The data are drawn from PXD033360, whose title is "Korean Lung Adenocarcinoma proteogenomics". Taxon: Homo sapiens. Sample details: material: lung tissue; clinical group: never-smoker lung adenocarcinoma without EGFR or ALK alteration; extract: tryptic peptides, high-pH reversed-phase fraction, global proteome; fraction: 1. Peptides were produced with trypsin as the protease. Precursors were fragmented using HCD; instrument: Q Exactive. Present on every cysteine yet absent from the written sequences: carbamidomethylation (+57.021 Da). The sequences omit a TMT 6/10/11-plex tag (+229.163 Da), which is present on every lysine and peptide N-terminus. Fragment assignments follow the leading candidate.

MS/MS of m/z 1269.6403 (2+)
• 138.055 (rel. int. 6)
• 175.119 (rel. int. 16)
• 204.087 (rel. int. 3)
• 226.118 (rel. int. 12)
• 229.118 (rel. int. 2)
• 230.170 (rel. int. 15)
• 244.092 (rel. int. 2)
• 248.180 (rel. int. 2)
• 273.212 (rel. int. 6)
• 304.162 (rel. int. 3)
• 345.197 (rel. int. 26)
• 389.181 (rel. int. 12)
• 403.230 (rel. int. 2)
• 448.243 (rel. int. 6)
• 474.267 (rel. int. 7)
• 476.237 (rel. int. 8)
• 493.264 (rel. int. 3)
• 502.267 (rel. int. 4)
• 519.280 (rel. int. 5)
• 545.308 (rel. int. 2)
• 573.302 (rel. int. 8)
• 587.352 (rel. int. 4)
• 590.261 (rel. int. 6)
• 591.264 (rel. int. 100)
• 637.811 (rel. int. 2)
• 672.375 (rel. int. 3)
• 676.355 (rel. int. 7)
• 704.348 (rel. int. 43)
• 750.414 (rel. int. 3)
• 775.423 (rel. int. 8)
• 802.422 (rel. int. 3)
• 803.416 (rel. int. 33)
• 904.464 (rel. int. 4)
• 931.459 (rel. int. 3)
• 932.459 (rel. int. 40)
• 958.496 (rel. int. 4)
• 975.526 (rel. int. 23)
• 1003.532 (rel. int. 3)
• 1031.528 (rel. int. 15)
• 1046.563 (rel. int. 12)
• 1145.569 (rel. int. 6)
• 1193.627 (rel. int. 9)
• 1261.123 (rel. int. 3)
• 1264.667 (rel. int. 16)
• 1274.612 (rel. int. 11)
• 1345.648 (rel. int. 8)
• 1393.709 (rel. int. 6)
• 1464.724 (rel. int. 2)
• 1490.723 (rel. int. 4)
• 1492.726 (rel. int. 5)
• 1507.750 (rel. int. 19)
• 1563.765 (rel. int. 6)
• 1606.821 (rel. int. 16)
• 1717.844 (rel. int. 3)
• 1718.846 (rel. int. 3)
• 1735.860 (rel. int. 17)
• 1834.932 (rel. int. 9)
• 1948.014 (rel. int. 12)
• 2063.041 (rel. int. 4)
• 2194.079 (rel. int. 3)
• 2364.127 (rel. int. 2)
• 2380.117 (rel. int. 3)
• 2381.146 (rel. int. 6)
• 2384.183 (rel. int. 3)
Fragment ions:
m/z 175.119: y_1
m/z 304.162: y_2
m/z 403.230: y_3
m/z 474.267: y_4
m/z 587.352: y_5
m/z 750.414: y_6
m/z 975.526: y_8
m/z 1046.563: y_9
m/z 1193.627: y_10
m/z 1264.667: y_11
m/z 1393.709: y_12
m/z 1507.750: y_13
m/z 1606.821: y_14
m/z 1735.860: y_15
m/z 1834.932: y_16
m/z 1948.014: y_17
m/z 2063.041: y_18
m/z 2194.079: y_19
m/z 345.197: b_1
m/z 476.237: b_2
m/z 591.264: b_3
m/z 704.348: b_4
m/z 803.416: b_5
m/z 932.459: b_6
m/z 1031.528: b_7
m/z 1145.569: b_8
m/z 1274.612: b_9
m/z 1345.648: b_10
m/z 1492.726: b_11
m/z 1563.765: b_12
m/z 958.496: y_8-NH3
m/z 1490.723: y_13-NH3
m/z 1717.844: y_15-H2O
m/z 1718.846: y_15-NH3
m/z 448.243: a_2
m/z 676.355: a_4
m/z 775.423: a_5
m/z 904.464: a_6
m/z 1003.532: a_7
m/z 1464.724: a_11
m/z 1261.123: precursor-NH3^2+
m/z 226.118: internal PQ
m/z 229.118: internal DL
m/z 244.092: internal NE
m/z 389.181: internal PQY
m/z 502.267: internal PQYL
m/z 573.302: internal PQYLA
m/z 672.375: internal PQYLAV
m/z 230.170: tag ion
Top hit: DMDLVEVNEAFAPQYLAVER
Probability: 99%
Modified residues: only the fixed ones
Calculated monoisotopic mass: 2537.2675 Da
Precursor mass error: -0.6 ppm
Explained intensity: 91%
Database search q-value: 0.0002
Organism: Homo sapiens
Observed mass: 2537.266 Da